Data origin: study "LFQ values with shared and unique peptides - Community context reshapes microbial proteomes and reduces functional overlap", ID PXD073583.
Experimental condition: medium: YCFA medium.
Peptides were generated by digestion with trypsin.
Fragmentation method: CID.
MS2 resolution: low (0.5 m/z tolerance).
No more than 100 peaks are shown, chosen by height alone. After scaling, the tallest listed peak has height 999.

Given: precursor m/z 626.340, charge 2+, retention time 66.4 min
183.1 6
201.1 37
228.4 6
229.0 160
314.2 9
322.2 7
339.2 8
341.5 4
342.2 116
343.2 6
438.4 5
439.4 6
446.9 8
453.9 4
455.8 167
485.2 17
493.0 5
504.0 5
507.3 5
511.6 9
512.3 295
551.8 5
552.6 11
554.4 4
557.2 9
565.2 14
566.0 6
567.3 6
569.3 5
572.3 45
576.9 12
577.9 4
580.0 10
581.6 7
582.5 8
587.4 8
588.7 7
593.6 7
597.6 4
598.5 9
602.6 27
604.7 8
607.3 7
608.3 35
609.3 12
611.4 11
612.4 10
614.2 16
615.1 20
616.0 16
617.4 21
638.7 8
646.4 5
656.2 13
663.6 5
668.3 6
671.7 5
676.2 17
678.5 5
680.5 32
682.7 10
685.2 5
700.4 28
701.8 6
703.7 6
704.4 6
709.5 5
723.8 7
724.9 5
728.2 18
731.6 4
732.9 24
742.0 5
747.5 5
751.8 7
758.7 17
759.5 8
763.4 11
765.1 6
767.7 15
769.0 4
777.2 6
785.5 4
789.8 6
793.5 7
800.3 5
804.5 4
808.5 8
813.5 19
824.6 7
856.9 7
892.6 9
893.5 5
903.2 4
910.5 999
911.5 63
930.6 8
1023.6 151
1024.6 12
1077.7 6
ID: VEIPLQSYFR - 99%
Monoisotopic mass: 1250.6659 Da; Explained intensity: 74%; Cleavages seen: 4 of 9; Neutral mass: 1250.665 Da; Stretches of unproven order: V1-E2, P4-L5, S7-R10
Assigned peaks:
y7: 910.5
y8 2+: 512.3
y7 2+: 455.8
b2: 229.0
y8: 1023.6
b3: 342.2
y7 isotope: 911.5
y4: 572.3
a2: 201.1
b6: 680.5
y5: 700.4
p-H2O 2+: 617.4
y8 isotope: 1024.6